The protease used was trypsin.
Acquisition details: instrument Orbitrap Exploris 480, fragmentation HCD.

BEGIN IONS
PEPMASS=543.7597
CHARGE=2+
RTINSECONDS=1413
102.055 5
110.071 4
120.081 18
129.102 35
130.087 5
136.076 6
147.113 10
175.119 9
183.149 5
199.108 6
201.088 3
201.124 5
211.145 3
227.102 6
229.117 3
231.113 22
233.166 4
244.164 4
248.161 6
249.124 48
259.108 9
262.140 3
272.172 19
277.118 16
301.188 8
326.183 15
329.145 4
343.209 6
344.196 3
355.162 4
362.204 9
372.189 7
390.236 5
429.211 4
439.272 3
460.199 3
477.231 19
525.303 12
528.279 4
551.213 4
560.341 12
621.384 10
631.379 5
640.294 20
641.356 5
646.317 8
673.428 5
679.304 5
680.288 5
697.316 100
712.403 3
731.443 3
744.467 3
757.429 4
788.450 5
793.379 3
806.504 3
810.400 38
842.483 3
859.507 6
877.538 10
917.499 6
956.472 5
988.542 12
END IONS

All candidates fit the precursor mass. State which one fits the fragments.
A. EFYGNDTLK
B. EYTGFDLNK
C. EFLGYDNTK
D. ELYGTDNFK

It is C, EFLGYDNTK. Number of matched b and y ions: 3 for A, 1 for B, 8 for C and 2 for D.

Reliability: firm
Identified fragments: 147.113 is y1, 248.161 is y2, 362.204 is y3, 477.231 is y4, 640.294 is y5, 697.316 is y6, 810.400 is y7, 277.118 is b2, 129.102 is y1-H2O, 130.087 is y1-NH3, 344.196 is y3-H2O, 679.304 is y6-H2O, 680.288 is y6-NH3, 793.379 is y7-NH3, 259.108 is b2-H2O, 372.189 is b3-H2O, 429.211 is b4-H2O, 102.055 is a1, 249.124 is a2, 120.081 is F immonium, 136.076 is Y immonium